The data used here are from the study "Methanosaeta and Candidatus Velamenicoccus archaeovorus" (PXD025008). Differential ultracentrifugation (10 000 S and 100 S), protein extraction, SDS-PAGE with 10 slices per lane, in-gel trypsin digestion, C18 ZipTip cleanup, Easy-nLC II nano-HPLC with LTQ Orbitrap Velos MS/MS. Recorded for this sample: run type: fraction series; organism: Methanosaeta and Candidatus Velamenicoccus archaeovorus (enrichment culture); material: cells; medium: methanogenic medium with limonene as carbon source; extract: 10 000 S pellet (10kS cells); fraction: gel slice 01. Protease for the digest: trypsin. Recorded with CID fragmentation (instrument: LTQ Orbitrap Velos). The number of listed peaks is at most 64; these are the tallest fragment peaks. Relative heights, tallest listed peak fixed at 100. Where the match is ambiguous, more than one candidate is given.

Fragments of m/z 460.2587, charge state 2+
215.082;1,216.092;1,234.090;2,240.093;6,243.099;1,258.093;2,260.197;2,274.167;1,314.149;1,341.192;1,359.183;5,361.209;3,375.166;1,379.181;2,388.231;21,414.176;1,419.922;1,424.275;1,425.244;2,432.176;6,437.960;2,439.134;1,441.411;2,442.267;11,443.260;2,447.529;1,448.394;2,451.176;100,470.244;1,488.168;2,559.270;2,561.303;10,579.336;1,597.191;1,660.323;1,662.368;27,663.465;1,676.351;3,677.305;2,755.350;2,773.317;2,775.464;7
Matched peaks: y2 (260.197), b4-H2O (341.192), b4 (359.183), y7²⁺ (388.231), b6 (559.270), b7 (660.323), y6 (662.368), y7 (775.464)
What it could be: {"GSLTEATIK": "99%"}
Modifications: none
Chemical formula: C39H70N10O15
Calculated monoisotopic mass: 918.5022 Da
Precursor mass error: +0.7 ppm
Share of listed intensity explained: 27%
Precursor neutral mass: 918.503 Da